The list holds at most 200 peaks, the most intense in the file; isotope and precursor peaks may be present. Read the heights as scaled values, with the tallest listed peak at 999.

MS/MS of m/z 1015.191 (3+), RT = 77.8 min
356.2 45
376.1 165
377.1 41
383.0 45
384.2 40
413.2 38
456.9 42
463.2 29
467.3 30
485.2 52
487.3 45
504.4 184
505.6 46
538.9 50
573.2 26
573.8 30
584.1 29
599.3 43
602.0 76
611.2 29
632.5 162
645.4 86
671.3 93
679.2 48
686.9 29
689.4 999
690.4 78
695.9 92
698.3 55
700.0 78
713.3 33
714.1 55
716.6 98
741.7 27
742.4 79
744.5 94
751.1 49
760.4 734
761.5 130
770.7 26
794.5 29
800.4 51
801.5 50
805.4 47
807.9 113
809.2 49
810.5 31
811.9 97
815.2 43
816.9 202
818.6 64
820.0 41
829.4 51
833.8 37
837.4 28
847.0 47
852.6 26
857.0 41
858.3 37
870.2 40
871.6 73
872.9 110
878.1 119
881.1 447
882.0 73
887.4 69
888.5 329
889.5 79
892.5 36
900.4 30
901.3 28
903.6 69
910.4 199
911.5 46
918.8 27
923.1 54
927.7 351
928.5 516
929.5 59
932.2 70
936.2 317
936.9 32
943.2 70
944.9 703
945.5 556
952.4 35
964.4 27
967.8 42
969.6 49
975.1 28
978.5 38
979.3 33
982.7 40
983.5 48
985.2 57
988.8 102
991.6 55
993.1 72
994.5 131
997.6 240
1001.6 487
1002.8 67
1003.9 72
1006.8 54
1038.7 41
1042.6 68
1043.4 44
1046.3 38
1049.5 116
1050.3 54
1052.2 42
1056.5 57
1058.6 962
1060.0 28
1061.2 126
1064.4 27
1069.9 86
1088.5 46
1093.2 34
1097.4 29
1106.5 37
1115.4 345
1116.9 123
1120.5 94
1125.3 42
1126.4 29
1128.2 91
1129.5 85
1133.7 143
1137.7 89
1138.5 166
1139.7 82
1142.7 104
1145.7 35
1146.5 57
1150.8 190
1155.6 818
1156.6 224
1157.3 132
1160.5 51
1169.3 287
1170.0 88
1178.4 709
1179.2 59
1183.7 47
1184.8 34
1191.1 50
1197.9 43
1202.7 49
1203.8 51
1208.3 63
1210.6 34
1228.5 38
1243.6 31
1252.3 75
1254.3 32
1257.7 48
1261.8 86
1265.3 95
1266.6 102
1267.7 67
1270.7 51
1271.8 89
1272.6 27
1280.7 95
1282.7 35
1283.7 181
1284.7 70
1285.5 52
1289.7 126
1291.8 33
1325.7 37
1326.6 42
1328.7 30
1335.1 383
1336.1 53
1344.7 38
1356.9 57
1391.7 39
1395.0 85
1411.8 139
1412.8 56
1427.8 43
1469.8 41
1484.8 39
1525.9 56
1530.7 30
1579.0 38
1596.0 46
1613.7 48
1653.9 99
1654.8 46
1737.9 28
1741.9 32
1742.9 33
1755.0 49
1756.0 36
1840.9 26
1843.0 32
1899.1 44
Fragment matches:
* 504.4 = y(2) +QK[TMT6plex]
* 632.5 = y(3) +Q
* 689.4 = y(4) +G
* 760.4 = y(5) +A
* 888.5 = y(6) +Q
* 1001.6 = y(7) +L
* 1145.7 = y(9) +GS
* 1202.7 = y(10) +G
* 1289.7 = y(11) +S
* 645.4 = y(11)^2+
* 695.9 = y(12)^2+ +T
* 816.9 = y(14)^2+ +NQ
* 881.1 = y(15)^2+ +Q
* 944.9 = y(16)^2+ +Q
* 1058.6 = y(18)^2+ +NI
* 1115.4 = y(19)^2+ +L
* 1150.8 = y(20)^2+ +A
* 928.5 = b(10)
* 1155.6 = b(12) +NI
* 1283.7 = b(13) +Q
* 1411.8 = b(14) +Q
* 1653.9 = b(16) +NQ
* 878.1 = b(17)^2+ +T
* 1142.7 = b(23)^2+
* 1178.4 = b(24)^2+ +A
* 1335.1 = b(27)^2+ +GQQ
* 671.3 = y(4)-H2O
* 807.9 = y(14)-H2O^2+
* 936.2 = y(16)-H2O^2+
* 910.4 = b(10)-H2O
* 1137.7 = b(12)-H2O
* 1138.5 = b(12)-NH3
* 1266.6 = b(13)-NH3
* 1133.7 = b(23)-H2O^2+
* 1169.3 = b(24)-H2O^2+
* 1261.8 = b(26)-H2O^2+
* 505.6 = y(2) 13C
* 690.4 = y(4) 13C
* 761.5 = y(5) 13C
* 889.5 = y(6) 13C
* 929.5 = b(10) 13C
* 1139.7 = b(12)-NH3 13C
* 1156.6 = b(12) 13C
* 1267.7 = b(13)-NH3 13C
* 1284.7 = b(13) 13C
* 1412.8 = b(14) 13C
* 1654.8 = b(16) 13C
Leading candidate: VSGLQGSDALNIQQNQTSGGSLQAGQQK[TMT6plex], 99%
Formula: C122[13C]4H212N39[15N]O47
Theoretical neutral mass: 3042.5533 Da
Cleavages seen: 17 of 27
Residues whose order the peaks leave open: V1-D8, N11-I12, N15-Q16, G20-S21

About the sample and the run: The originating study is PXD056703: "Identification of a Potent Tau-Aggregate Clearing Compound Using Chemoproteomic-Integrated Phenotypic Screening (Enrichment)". The sample material stems from Homo sapiens. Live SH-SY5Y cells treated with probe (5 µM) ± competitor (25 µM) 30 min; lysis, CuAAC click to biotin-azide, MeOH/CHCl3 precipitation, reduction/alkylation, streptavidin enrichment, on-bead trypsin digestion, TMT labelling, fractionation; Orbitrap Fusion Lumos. Conditions of this sample: strain: SH-SY5Y; material: cell lysate; extract: streptavidin enrichment of probe-labelled proteins. The enzyme used for digestion was trypsin. Fragmentation by CID; spectra measured on Orbitrap Fusion Lumos. Fragments were measured at unit resolution, so match them within 0.5 m/z.